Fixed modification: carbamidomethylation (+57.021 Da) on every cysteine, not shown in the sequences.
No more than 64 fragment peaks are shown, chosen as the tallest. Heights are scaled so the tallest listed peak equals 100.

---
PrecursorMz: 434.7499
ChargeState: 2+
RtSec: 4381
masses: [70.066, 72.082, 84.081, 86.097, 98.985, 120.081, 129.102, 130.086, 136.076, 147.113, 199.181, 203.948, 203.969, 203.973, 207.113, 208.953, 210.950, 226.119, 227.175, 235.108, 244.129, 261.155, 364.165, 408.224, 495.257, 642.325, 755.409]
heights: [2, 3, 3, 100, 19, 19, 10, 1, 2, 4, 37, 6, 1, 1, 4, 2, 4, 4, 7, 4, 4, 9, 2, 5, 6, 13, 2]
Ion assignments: L/I immonium 86.097, a_2 199.181, F immonium 120.081, y_5 642.325, y_1-H2O 129.102, y_2 261.155, b_2 227.175, y_4 495.257, y_3 408.224, y_2-NH3 244.129, int. FS 235.108, y_1 147.113, int. FS-CO 207.113, K-NH3 immonium 84.081, y_6 755.409, y_1-NH3 130.086
Hits:
* LLFSFNK: 0.99
Modified residues: none; Calculated monoisotopic mass: 867.4854 Da; Explained intensity: 83%; Bonds covered: 6 of 6; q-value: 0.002; Neutral mass: 867.485 Da; Order not fixed by the main ion series: none

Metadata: The sample was digested using trypsin. Instrument = Q Exactive.